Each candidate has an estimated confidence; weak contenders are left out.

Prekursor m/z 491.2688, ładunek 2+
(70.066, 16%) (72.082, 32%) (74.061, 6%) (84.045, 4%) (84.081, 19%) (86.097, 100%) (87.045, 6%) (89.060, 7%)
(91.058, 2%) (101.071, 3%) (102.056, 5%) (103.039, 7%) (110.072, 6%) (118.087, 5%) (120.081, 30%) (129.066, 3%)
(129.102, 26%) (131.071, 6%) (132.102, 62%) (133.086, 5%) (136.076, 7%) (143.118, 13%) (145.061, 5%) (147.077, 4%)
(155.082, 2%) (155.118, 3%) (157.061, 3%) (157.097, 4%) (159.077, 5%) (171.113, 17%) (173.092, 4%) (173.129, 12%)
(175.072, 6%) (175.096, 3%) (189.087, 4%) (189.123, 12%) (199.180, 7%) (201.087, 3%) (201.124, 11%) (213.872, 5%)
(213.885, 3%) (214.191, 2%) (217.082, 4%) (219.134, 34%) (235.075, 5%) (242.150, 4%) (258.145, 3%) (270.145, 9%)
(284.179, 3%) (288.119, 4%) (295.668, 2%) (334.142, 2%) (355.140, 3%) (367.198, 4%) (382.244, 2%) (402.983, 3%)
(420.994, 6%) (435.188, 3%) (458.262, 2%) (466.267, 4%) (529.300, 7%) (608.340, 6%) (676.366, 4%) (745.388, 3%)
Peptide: KITDAFSSL (confidence 55%); alternatively GISASLFSSL (confidence 40%)
Another sequence also explains some of the peaks.
Measured neutral mass: 980.523 Da
Fragment assignments (best match):
- 74.061: T immonium
- 84.081: K-NH3 immonium
- 86.097: L/I immonium
- 120.081: F immonium
- 132.102: y1
- 147.077: int SS-CO
- 157.061: int SS-H2O
- 175.072: int SS
- 189.087: int TD-CO
- 201.124: y2-H2O
- 214.191: a2
- 217.082: int TD
- 219.134: y2
- 288.119: int TDA
- 334.142: int DAF
- 435.188: int TDAF
- 458.262: b4
- 529.300: b5
- 676.366: b6
- 745.388: b7-H2O

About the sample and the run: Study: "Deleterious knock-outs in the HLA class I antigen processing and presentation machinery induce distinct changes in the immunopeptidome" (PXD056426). Species: Homo sapiens. Sample conditions: strain: HAP1; material: cultured cells; extract: HLA class I immunopeptides (W6/32 immunoprecipitation). Measurement was carried out with no protease digestion. Setup: Q Exactive HF, HCD.